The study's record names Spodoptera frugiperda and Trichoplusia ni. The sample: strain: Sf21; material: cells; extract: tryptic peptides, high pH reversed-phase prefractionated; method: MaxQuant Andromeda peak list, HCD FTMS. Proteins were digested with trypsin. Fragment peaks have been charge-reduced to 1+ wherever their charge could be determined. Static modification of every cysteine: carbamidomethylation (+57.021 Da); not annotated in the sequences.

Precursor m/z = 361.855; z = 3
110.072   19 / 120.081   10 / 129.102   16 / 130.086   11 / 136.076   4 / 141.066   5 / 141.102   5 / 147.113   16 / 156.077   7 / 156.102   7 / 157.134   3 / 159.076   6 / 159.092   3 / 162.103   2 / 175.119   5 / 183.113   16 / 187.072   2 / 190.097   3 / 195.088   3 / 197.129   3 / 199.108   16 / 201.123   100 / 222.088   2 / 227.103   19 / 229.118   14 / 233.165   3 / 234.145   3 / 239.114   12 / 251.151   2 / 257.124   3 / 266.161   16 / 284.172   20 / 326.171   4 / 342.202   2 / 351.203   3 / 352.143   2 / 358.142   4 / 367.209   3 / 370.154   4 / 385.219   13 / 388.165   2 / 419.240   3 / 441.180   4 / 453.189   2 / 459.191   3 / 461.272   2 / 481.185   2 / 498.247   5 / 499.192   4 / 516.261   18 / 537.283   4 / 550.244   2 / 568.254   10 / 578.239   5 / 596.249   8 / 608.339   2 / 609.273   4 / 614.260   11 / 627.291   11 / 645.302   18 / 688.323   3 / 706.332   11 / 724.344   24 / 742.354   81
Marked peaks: y(1) +K = 147.11, y(2) +H = 284.17, y(3) +T = 385.22, y(4) +M = 516.26, y(5) +E = 645.30, y(6) +P = 742.35, b(2) +LD = 229.12, b(3) +I = 342.20, y(1)-18 = 129.10, y(1)-17 = 130.09, y(2)-18 = 266.16, y(3)-18 = 367.21, y(4)-18 = 498.25, y(5)-18 = 627.29, y(6)-18 = 724.34, a(2) = 201.12, int. PE-28 = 199.11, int. PE = 227.10, int. TH = 239.11, int. DIP = 326.17, int. MTH-18 = 352.14, int. PEM = 358.14, int. MTH = 370.15, int. PEMT = 459.19, int. PEMTH = 596.25, immonium H = 110.07
Leading candidate: LDIPEMTHK (0.99)
Modified residues: none | Elemental formula: C47H78N12O15S | Share of listed intensity explained: 73% | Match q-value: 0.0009 | From protein: ATP-citrate synthase (LOC118278502, A0A9R0F5G6) | Location: 454-462 | Organism: Spodoptera frugiperda | Measured neutral mass: 1082.543 Da | Residues the ladder does not order: L1-D2